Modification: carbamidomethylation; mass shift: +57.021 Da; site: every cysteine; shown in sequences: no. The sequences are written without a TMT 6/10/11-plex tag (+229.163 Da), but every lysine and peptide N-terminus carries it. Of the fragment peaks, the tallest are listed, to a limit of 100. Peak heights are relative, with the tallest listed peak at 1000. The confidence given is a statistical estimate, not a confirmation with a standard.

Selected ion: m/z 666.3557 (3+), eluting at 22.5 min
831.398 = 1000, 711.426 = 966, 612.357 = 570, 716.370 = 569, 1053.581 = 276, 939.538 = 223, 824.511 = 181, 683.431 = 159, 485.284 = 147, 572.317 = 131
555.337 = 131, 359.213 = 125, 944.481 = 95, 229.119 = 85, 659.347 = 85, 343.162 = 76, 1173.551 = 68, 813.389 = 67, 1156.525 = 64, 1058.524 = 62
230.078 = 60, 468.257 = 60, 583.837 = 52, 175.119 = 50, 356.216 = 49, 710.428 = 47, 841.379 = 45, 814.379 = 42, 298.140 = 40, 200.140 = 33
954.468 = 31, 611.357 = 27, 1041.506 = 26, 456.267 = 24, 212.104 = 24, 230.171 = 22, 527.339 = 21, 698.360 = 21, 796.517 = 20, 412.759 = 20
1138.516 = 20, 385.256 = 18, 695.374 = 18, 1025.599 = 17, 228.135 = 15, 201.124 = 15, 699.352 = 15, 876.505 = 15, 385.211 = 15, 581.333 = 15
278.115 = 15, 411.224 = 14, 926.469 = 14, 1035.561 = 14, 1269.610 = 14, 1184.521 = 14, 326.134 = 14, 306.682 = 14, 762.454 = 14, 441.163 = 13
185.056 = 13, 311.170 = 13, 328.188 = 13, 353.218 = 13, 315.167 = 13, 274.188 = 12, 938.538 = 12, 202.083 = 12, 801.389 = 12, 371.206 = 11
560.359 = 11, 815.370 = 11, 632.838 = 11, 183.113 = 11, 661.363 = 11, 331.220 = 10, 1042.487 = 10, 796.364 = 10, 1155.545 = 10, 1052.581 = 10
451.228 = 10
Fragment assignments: y1+ at 175.12; internal-NI-CO at 200.14; internal-ID-CO at 201.12; internal-DN-CO at 202.08; internal-PN at 212.10; internal-NI at 228.14; internal-ID at 229.12; internal-DN at 230.08; intact tag at 230.17; y2+ at 274.19; internal-PNV at 311.17; internal-VID at 328.19; a1+ at 331.22; internal-IDN at 343.16; internal-PVGV at 353.22; b1+ at 359.21; y3-NH3+ at 371.21; internal-GVID at 385.21; b2+ at 456.27; y4-NH3+ at 468.26; y4+ at 485.28; a3+ at 527.34; b3+ at 555.34; y5+ at 572.32; internal-PVGVID at 581.33; b4+ at 612.36; y6+ at 659.35; a5+ at 683.43; y7-H2O+ at 698.36; b5+ at 711.43; y7+ at 716.37; a6+ at 796.52; y8-H2O+ at 813.39; y8-NH3+ at 814.38; b6+ at 824.51; y8+ at 831.40; y9-H2O+ at 926.47; b7+ at 939.54; y9+ at 944.48; b8-H2O+ at 1035.56; y10-NH3+ at 1041.51; b8+ at 1053.58; y10+ at 1058.52; y11-H2O+ at 1155.55; y11-NH3+ at 1156.53; y11+ at 1173.55; y12-NH3+ at 1269.61
Leading candidate: EPVGVIDNIDGSSPNVR
Match confidence: 99%
Mods: only the fixed ones | Calculated monoisotopic mass: 1996.0428 Da | Explained intensity: 90% | Backbone bonds with an ion: 15 of 16 | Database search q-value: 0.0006 | Measured neutral mass: 1996.045 Da | Order not fixed by the main ion series: P14-N15

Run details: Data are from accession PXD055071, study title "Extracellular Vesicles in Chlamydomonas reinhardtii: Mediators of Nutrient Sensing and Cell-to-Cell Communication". This sample is of Chlamydomonas reinhardtii origin. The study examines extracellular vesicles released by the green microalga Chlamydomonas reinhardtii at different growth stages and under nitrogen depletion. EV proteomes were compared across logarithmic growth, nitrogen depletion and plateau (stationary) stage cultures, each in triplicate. Sample details: material: extracellular vesicles from culture medium. Proteins were digested with trypsin. Spectra were acquired by HCD fragmentation; the instrument was Orbitrap Fusion.